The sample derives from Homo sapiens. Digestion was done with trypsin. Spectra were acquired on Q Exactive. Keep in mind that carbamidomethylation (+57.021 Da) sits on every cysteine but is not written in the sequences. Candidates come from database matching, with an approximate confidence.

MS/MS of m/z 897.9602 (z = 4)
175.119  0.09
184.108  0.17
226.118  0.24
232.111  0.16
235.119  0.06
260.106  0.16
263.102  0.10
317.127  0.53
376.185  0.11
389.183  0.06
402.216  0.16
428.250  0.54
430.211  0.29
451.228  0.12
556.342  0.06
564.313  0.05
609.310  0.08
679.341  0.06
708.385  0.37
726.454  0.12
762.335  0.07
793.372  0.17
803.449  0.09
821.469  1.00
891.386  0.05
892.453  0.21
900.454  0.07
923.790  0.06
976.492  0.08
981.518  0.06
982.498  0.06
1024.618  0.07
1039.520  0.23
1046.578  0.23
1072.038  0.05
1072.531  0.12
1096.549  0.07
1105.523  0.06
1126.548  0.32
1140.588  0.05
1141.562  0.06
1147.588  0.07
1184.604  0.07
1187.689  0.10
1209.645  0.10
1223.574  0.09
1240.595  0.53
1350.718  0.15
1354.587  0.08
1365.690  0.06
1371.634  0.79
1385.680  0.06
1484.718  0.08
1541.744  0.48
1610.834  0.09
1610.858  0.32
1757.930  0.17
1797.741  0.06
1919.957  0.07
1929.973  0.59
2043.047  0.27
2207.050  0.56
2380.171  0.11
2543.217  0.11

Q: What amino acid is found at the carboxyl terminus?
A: It is lysine (K).

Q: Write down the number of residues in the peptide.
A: The peptide is 32 residues long.

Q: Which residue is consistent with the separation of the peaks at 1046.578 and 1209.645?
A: They sit 163.067 apart, and that matches tyrosine (Y) (residue mass 163.063).

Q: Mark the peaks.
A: 428.250 = y4 | 556.342 = y5 +K | 726.454 = y7 +GL | 1024.618 = y10 +ANL | 1187.689 = y11 +Y | 1350.718 = y12 +Y | 1610.858 = y14 +PY | 1757.930 = y15 +F | 1929.973 = y17 +GD | 2043.047 = y18 +L | 2380.171 = y21 +SSY | 2543.217 = y22 +Y | 235.119 = b2 +HP | 609.310 = b6 | 708.385 = b7 +V | 821.469 = b8 +L | 1046.578 = b10 +PQ | 1209.645 = b11 +Y | 803.449 = b8-H2O | 1365.690 = b13-H2O | 389.183 = int PQY

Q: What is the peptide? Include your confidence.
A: HPGGLFVLPQYSSYLGDFPYYYANLGLKPPSK, 99%

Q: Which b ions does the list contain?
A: b2, b6, b7, b8, b10 and b11.

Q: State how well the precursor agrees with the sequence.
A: theoretical_mz=897.9605; error=-0.3 ppm.

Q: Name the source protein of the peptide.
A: Exostosin-1 (EXT1, Q16394), residues 448 to 479.

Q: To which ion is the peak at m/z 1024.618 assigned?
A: m/z 1024.618 is assigned as y10, that is, the last 10 residues (ANLGLKPPSK), charge 1+.